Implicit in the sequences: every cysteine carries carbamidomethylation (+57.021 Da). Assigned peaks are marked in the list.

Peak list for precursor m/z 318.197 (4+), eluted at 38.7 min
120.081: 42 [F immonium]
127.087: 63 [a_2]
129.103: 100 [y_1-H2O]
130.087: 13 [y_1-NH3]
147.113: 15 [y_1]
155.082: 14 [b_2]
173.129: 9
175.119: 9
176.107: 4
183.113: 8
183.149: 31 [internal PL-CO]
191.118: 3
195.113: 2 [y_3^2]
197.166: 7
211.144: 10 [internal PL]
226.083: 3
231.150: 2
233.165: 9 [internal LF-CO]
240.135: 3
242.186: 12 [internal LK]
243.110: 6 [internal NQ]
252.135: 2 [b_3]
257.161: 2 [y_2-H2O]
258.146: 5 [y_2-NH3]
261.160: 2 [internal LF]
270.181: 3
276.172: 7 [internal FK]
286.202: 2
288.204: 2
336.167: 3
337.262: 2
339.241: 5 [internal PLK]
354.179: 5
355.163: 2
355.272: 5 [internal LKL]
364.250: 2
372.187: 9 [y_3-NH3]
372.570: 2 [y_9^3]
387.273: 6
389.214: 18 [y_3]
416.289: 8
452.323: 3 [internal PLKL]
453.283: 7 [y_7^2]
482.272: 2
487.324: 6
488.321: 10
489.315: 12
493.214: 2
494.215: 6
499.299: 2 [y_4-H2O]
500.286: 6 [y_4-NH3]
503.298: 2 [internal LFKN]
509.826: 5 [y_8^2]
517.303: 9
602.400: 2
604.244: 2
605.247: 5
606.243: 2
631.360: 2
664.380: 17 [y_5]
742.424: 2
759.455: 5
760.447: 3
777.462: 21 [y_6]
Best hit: GPPLKLFKNQK (99%)
Mods: none; Calculated mass: 1268.7605 Da; Share of listed intensity explained: 74%; Source protein: Calpain-6 (CAPN6, Q9Y6Q1); Position in protein: 2-12; Protein's organism: Homo sapiens; Measured neutral mass: 1268.759 Da; Residues whose order the peaks leave open: G1-P2, F7-K8, N9-Q10

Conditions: Sample origin: Homo sapiens. Protease for the digest: trypsin. Precursors were fragmented using HCD.